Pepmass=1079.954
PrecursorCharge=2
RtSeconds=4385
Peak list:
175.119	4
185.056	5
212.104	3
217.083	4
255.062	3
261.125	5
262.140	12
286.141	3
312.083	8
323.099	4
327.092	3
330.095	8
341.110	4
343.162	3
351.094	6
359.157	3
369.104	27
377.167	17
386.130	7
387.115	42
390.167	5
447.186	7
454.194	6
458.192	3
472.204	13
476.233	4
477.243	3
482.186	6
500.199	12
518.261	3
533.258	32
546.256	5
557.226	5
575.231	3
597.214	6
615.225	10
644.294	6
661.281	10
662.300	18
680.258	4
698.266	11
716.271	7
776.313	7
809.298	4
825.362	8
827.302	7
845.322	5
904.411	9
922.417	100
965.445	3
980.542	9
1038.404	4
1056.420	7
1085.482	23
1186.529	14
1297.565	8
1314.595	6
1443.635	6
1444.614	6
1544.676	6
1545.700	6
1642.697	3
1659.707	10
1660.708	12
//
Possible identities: {"(+43.01)-DNGGIDTEQTYPYEGVDDK": "65%"}
Assignments: y8 (922.417); y5 (533.258); y9 (1085.482); y6 (662.300); y3 (377.167); y10 (1186.529); y2 (262.140); y14 13C (1660.708); y14 (1659.707); int(PYEGVD) (661.281); y8-H2O (904.411); y11-NH3 (1297.565); y7 (825.362); b10-H2O (1056.420); int(PYEG) (447.186); y11 (1314.595); y12 (1443.635); y13 (1544.676); y6-H2O (644.294); int(PYEGV) (546.256); int(YP) (261.125); b8 (845.322); int(PYE) (390.167); y4 (476.233); int(DT) (217.083); int(GGID) (343.162); y3-H2O (359.157); int(GID) (286.141)

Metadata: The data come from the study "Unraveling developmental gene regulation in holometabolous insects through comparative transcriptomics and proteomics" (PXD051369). Species: Bombyx mori. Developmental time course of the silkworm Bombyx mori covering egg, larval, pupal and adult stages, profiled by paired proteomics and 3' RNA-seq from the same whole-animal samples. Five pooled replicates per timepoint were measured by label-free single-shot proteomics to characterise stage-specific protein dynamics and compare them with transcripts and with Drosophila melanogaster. Recorded for this sample: material: whole animal; time: egg, freshly laid (white); stage: egg. The peptides result from digestion with trypsin. Mass spectrometer: Orbitrap Exploris 480. Fragmentation method: HCD.